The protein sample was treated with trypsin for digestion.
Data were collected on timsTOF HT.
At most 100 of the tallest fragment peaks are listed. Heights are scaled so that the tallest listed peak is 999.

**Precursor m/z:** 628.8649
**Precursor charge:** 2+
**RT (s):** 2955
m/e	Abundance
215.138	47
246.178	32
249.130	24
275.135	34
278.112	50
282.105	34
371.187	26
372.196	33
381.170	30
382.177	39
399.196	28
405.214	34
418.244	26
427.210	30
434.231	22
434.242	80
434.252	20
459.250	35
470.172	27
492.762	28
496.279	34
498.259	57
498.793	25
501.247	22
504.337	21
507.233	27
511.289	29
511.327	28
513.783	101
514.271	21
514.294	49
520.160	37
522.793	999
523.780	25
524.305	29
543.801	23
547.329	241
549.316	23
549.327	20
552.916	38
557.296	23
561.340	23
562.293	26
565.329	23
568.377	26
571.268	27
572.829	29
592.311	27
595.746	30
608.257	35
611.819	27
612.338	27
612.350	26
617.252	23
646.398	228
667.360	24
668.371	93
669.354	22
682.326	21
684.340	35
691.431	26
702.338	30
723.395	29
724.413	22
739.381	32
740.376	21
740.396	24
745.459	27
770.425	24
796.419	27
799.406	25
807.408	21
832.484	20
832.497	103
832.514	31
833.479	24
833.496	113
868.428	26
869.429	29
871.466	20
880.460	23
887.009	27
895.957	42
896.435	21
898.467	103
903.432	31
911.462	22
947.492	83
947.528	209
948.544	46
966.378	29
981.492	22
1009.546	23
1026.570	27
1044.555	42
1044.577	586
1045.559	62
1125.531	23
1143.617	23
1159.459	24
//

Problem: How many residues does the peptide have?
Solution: Number of residues: 12.

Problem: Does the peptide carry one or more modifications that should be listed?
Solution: No, nothing to report.

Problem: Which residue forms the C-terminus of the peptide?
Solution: K = lysine.

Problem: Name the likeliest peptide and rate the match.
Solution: LVPDSVVIGMVK
Probability correct: 99%

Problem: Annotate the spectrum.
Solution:
522.793  y10(2+)
1044.577  y10
547.329  y5
646.398  y6
947.528  y9
832.497  y8
513.783  y10-H2O(2+)
434.242  y4
498.259  internal PDSVV
246.178  y2
1026.570  y10-H2O
745.459  y7
514.271  y10-NH3(2+)

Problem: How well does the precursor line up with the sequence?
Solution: That is an error of -4.6 ppm, since the calculated m/z is 628.8678.

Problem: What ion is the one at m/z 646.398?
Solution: That peak, m/z 646.398, is y6: the last 6 residues (VIGMVK), charge 1+.